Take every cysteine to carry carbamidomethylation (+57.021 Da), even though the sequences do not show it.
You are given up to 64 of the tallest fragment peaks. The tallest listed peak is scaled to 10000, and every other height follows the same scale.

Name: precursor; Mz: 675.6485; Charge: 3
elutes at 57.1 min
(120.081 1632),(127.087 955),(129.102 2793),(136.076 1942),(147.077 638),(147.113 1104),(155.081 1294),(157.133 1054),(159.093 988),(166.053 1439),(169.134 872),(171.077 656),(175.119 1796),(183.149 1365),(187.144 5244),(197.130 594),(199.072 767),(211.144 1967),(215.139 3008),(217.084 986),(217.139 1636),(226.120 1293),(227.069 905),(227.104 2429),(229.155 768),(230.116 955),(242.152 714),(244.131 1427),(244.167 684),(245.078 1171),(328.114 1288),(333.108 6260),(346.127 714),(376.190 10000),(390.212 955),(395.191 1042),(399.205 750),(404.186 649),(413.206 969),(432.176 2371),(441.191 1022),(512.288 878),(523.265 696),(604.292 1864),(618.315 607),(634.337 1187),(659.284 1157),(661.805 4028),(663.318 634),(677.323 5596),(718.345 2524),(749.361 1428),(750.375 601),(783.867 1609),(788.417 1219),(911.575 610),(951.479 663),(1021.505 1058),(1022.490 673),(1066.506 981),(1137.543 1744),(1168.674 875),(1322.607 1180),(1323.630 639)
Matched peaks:
ion	m/z
y1 +R	175.119
y3 +SQ	390.212
y5 +MI	634.337
y6 +D	749.361
y9 +GSK	1021.505
y11^2+ +GE	604.292
y12 +N[Deamidated]	1322.607
y12^2+	661.805
y13^2+ +L	718.345
y14^2+ +M	783.867
b2 +ED	245.078
b3 +T	346.127
b2-H2O	227.069
b3-H2O	328.114
b4-H2O	441.191
a2	217.084
Suggested sequence: EDTIMLN[Deamidated]GEGSKDMISQR (confidence 0.99)
Modified residues: deamidation on N7
Chemical formula: C81H137N23O33S2
Theoretical neutral mass: 2023.9191 Da
Mass error: +2.3 ppm
Matched intensity: 23%
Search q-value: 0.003
Order not shown by the fragments: E1-D2, G8-E9, G10-K12, M14-I15, S16-Q17

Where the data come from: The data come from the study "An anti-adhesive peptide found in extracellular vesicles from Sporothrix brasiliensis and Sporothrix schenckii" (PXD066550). The sample comes from Sporothrix sp. Proteolytic enzyme: trypsin. Mass spectrometer Orbitrap Exploris 480, fragmentation HCD.